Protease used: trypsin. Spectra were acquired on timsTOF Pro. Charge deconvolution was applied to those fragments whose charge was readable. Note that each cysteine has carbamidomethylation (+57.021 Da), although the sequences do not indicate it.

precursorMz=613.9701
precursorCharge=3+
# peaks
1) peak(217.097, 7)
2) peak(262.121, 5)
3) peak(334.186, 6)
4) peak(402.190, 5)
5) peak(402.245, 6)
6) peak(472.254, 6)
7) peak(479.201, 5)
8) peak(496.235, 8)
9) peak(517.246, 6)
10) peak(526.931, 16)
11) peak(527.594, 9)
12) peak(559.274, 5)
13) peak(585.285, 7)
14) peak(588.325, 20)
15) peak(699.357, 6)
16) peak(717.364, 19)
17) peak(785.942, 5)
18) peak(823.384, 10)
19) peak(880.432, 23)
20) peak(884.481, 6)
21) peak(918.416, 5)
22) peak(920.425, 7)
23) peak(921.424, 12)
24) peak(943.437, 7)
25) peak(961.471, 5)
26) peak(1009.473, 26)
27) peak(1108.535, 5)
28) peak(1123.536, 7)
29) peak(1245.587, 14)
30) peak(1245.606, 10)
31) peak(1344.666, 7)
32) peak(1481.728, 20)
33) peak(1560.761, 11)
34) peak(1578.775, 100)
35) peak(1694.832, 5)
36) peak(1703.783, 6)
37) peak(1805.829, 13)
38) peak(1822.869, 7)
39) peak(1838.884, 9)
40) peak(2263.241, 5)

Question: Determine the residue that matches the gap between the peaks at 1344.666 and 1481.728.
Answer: A difference of 137.062 is observed; it matches histidine (H), residue mass 137.059.

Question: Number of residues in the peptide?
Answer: Number of residues: 14.

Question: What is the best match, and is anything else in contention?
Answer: {"FNPHVHVEYEWNLR": 0.99}

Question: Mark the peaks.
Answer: b2 at 262.121, int. PHV at 334.186, y3 at 402.245, b4-NH3 at 479.201, b4 at 496.235, y12+++ at 526.931, y4 at 588.325, y5-H2O at 699.357, y5 at 717.364, y6 at 880.432, b8-NH3 at 943.437, y7 at 1009.473, y8 at 1108.535, b9 at 1123.536, y9 at 1245.606, y10 at 1344.666, y11 at 1481.728, y12-H2O at 1560.761, y12 at 1578.775